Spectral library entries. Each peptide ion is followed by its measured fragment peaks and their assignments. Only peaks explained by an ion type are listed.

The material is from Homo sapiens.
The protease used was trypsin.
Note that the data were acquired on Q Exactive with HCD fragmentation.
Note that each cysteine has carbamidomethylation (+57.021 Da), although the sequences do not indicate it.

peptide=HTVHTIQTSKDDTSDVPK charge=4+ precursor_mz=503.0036
101.071 → 83 <immonium Q>
110.071 → 577 <immonium H>
129.102 → 613 <y1-H2O>
130.086 → 190 <y1-NH3>
147.113 → 433 <y1>
226.155 → 217 <y2-H2O>
230.113 → 65 <int. QT>
238.124 → 239 <b4^2>
239.114 → 154 <b2>
244.165 → 999 <y2>
279.642 → 251 <b5-H2O^2>
288.648 → 293 <b5^2>
336.184 → 75 <b6-H2O^2>
338.182 → 130 <b3>
343.234 → 170 <y3>
345.190 → 68 <b6^2>
400.213 → 80 <b7-H2O^2>
409.218 → 106 <b7^2>
475.240 → 160 <b4>
494.254 → 120 <b9-H2O^2>
498.500 → 200 <precursor-H2O^4>
498.751 → 202 <precursor-NH3^4>
545.292 → 107 <y5>
556.258 → 80 <b15^3>
556.593 → 99 <b15^3+i>
558.278 → 155 <b5-H2O>
576.289 → 111 <b5>
596.787 → 85 <y11^2>
646.341 → 159 <y6>
651.810 → 116 <y12-H2O^2>
652.305 → 138 <y12-NH3^2>
660.816 → 86 <y12^2>
671.362 → 75 <b6-H2O>
761.364 → 67 <y7>
824.880 → 151 <b15-H2O^2>
833.885 → 131 <b15^2>
876.392 → 128 <y8>
Est. probability: 99%